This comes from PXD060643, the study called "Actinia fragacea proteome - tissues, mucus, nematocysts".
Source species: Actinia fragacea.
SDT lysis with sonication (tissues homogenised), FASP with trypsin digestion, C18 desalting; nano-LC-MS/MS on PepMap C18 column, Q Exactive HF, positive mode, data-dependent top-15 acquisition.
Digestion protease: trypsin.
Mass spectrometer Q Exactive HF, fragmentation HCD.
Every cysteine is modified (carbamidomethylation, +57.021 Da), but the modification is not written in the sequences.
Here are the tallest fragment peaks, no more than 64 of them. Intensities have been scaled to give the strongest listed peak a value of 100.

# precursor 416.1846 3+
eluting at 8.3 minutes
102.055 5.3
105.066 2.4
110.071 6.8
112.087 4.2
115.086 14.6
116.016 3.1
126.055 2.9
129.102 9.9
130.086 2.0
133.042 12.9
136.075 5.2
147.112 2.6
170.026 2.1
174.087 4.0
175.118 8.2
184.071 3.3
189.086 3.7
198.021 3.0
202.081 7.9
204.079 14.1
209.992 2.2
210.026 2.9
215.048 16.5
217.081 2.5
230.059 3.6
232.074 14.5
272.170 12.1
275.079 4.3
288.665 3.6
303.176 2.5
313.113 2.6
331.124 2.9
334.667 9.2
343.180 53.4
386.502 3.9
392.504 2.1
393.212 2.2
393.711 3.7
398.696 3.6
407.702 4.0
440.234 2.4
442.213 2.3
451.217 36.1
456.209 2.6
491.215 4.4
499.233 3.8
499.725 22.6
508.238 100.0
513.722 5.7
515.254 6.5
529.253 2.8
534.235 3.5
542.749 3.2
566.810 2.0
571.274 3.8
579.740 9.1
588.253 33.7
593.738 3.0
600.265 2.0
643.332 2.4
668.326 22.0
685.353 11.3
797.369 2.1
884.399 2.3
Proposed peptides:
  ACNSEPCRPR [0.99]
Molecular formula: C47H79N19O17S2
Explained intensity: 76%
Bonds covered: 7 of 9
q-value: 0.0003
Source protein: A disintegrin and metalloproteinase with thrombospondin motifs adt-2-like (LOC116287402, A0A6P8H0I0)
Position in protein: 221-230
Observed mass: 1245.532 Da
Residues whose order the peaks leave open: P6-R8
Fragment matches:
m/z 175.118: y1
m/z 272.170: y2
m/z 685.353: y5
m/z 343.180: y5^2
m/z 407.702: y6^2
m/z 451.217: y7^2
m/z 508.238: y8^2
m/z 588.253: y9^2
m/z 392.504: y9^3
m/z 232.074: b2
m/z 571.274: y4-17
m/z 668.326: y5-17
m/z 334.667: y5-17^2
m/z 797.369: y6-17
m/z 398.696: y6-18^2
m/z 884.399: y7-17
m/z 442.213: y7-18^2
m/z 499.233: y8-18^2
m/z 499.725: y8-17^2
m/z 579.740: y9-17^2
m/z 204.079: a2
m/z 174.087: internal NS-28
m/z 184.071: internal NS-18
m/z 189.086: internal SE-28
m/z 202.081: internal NS
m/z 217.081: internal SE
m/z 275.079: internal CN
m/z 313.113: internal NSE-18
m/z 331.124: internal NSE
m/z 102.055: imm(E)
m/z 112.087: imm(R-17)
m/z 133.042: imm(C(cam))